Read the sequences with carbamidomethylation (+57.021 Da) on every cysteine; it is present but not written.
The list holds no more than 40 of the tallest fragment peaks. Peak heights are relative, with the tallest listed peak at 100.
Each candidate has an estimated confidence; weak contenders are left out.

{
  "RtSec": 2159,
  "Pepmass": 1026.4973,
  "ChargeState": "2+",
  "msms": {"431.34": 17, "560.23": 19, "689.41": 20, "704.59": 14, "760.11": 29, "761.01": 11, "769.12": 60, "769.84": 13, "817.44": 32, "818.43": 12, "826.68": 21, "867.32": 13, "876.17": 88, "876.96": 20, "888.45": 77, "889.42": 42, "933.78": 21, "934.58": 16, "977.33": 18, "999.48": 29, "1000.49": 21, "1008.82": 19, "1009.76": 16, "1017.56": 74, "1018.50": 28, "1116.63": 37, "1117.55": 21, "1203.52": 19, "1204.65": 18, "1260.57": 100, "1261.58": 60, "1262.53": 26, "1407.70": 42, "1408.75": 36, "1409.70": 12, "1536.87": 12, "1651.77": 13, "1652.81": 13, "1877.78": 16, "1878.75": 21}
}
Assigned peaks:
mz,ion
431.34,y3
560.23,y4
689.41,y5
817.44,y6
888.45,y7
1116.63,y9
1203.52,y10
1260.57,y11
1407.70,y12
704.59,y12 2+
1536.87,y13
769.12,y13 2+
1651.77,y14
826.68,y14 2+
876.17,y15 2+
933.78,y16 2+
977.33,y17 2+
1877.78,b17
999.48,y8-H2O
760.11,y13-H2O 2+
818.43,y6 isotope
889.42,y7 isotope
1117.55,y9 isotope
1204.65,y10 isotope
1261.58,y11 isotope
1408.75,y12 isotope
1652.81,y14 isotope
1878.75,b17 isotope
Candidates, best first:
1. VSDVDEFGSVEAQEEKKR: near certain
Mods: none
Chemical formula: C86H138N24O34
Bond coverage: 15 of 17
Species: Homo sapiens

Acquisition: Cleaved with trypsin. MS instrument: LTQ Orbitrap Elite | fragmentation: CID. The fragment scans are low resolution (about ±0.5 m/z).